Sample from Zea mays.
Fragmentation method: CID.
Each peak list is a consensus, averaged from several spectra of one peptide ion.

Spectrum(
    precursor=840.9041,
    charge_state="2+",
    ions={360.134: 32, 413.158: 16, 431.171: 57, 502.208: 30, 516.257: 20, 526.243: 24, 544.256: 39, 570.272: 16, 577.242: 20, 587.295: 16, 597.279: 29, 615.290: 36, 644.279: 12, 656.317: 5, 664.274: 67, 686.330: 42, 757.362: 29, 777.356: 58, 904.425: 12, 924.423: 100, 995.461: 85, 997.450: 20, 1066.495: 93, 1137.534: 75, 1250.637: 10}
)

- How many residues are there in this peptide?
  16 residues long.

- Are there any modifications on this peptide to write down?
  Yes. Mods: carbamidomethylation on C13.

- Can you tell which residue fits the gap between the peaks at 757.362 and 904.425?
  Taking the difference yields 147.063, in agreement with phenylalanine (F), residue mass 147.068.

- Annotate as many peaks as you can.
  y5 577.242
y6 +S 664.274
y7 +I 777.356
y8 +F 924.423
y9 +A 995.461
y10 +A 1066.495
y11 +A 1137.534
b3 +TEE 360.134
b4 +A 431.171
b5 +L 544.256
b6 +A 615.290
b7 +A 686.330
b8 +A 757.362
b9 +F 904.425
b4-H2O 413.158
b5-H2O 526.243
b6-H2O 597.279
a5 516.257
a6 587.295

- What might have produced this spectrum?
  TEEALAAAFISNC[Carbamidomethyl]GAR 99%

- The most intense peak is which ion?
  m/z 924.423 = y8; the last 8 residues (FISNCGAR), charge 1+.